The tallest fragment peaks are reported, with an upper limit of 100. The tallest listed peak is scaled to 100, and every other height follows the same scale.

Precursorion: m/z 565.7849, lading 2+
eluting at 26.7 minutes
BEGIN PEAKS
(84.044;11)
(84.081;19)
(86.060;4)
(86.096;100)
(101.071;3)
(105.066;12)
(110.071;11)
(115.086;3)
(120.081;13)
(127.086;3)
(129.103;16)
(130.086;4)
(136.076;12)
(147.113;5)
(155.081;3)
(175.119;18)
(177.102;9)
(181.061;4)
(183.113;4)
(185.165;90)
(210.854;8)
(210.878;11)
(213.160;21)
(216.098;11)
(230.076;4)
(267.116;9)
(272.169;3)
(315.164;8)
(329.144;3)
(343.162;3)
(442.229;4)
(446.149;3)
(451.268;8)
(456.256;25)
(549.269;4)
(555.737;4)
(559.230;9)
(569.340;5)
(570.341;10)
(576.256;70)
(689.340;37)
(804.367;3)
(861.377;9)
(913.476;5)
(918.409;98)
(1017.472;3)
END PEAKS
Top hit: LVGGDIPC[Carbamidomethyl]SGR (0.99)
Mods: carbamidomethylation on C8; Formula: C46H79N15O16S; Calculated monoisotopic mass: 1129.5550 Da; Bond coverage: 6 of 10; Organism: Homo sapiens; Measured neutral mass: 1129.555 Da; Order not fixed by the main ion series: P7-G10
Fragment annotation:
imm L/I	86.096
y1+	175.119
a2+	185.165
b2+	213.160
int GGD	230.076
int VGGD	329.144
int GGDI	343.162
b5+	442.229
y5-NH3+	559.230
y5+	576.256
y6+	689.340
y7+	804.367
y9+	918.409
y10+	1017.472

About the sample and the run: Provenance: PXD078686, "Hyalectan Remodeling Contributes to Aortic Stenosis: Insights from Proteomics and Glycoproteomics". Species sampled: Homo sapiens. Recorded for this sample: material: aortic valve leaflet; extract: 4 M guanidine hydrochloride extract (core matrisome), deglycosylated. The enzyme used for digestion was trypsin. Instrument: Q Exactive HF (fragmentation by HCD).